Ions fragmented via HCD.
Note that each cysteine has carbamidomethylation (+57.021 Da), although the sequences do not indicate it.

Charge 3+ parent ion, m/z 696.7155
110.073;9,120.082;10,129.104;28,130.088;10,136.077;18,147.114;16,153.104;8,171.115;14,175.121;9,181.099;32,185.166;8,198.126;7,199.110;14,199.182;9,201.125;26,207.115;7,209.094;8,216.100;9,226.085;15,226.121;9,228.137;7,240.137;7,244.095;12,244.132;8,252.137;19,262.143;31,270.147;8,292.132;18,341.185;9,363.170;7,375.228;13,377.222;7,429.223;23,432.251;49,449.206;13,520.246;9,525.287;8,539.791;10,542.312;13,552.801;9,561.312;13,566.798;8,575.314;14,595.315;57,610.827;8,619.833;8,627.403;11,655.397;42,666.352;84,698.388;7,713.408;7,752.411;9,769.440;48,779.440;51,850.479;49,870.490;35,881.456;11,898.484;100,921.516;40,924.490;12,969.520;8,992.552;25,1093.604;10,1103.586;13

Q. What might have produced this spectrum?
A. (+42.01)-VMRIINEPTAAAIAYGLDK
P(correct): 99%
Also possible: -

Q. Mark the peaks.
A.
129.104: y1-H2O
130.088: y1-NH3
136.077: Imm-Y
147.114: y1
171.115: internal-GL
181.099: internal-PT-H2O
199.110: internal-PT
216.100: internal-NE-CO
226.085: internal-NE-H2O
228.137: internal-IN
244.095: internal-NE
244.132: y2-H2O
252.137: internal-PTA-H2O
262.143: y2
270.147: internal-PTA
292.132: internal-AYG
341.185: internal-PTAA
375.228: y3
432.251: y4
449.206: internal-YGLD
525.287: b4-NH3
539.791: b9-H2O²⁺
542.312: b4
575.314: b10-H2O²⁺
595.315: y5
610.827: b11-H2O²⁺
619.833: b11²⁺
655.397: b5
666.352: y6
752.411: b6-NH3
769.440: b6
779.440: y7
850.479: y8
881.456: b7-NH3
898.484: b7
921.516: y9
992.552: y10
1093.604: y11

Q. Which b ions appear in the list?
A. b4, b5, b6, b7 and b11.

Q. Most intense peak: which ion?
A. That peak, m/z 898.484, is b7: the first 7 residues (VMRIINE), charge 1+.